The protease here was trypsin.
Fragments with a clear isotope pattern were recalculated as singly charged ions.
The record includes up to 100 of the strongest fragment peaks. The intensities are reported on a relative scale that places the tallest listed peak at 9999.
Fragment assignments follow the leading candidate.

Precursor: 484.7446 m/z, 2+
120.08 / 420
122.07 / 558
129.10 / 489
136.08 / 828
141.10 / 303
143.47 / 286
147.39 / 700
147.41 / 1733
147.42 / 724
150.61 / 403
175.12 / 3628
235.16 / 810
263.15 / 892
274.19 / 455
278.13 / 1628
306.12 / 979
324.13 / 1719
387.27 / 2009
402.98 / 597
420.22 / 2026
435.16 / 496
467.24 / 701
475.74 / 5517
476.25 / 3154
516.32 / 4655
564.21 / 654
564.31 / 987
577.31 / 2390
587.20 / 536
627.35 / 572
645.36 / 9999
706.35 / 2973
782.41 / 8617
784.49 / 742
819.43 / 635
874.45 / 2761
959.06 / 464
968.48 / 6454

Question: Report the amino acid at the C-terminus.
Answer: Arginine, R.

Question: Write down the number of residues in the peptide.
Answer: 8 residues in total.

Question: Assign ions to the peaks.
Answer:
175.12  y1 +R
274.19  y2 +V
387.27  y3 +L
516.32  y4 +E
645.36  y5 +E
782.41  y6 +H
420.22  y7 2+ +G
324.13  b3 +EGH
627.35  y5-H2O
306.12  b3-H2O
435.16  b4-H2O
564.21  b5-H2O
475.74  p-H2O 2+
968.48  p

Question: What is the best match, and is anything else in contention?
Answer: EGHEELVR
ID confidence: secure

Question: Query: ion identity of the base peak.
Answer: m/z 645.36 is assigned as y5, that is, the last 5 residues (EELVR), charge 1+.

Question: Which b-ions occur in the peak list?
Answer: b3.